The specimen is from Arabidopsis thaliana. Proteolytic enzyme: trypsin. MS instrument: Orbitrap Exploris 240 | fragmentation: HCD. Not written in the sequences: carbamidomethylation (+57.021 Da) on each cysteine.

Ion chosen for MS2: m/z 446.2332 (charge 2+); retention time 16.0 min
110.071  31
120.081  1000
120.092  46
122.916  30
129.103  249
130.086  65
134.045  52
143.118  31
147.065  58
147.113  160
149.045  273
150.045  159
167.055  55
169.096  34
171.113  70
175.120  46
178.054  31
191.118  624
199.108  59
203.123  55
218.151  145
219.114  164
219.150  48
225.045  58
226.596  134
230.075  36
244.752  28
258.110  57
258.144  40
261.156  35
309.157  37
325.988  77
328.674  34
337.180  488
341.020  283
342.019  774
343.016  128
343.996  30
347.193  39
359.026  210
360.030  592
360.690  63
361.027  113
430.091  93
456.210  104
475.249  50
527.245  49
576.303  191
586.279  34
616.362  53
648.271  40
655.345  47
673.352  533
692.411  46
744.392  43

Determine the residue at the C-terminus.
Lysine [K].

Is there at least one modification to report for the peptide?
Modifications to report: none.

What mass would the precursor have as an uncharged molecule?
The value is 890.452 Da, the product of (m/z − 1.00728) and 2.

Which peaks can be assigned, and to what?
y1+ +K 147.113
y2+ +A 218.151
y3+ +E 347.193
y4+ +Q 475.249
y5+ +T 576.303
y6+ +P 673.352
y6++ 337.180
y7+ +A 744.392
b2+ +FA 219.114
y1-H2O+ 129.103
y1-NH3+ 130.086
y6-H2O+ 655.345
a2+ 191.118
internal AP 169.096
internal PT-CO 171.113
internal PT 199.108
internal QE 258.110
internal PTQE 456.210
internal PTQEA 527.245
imm F 120.081

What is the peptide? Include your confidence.
FAPTQEAK - confident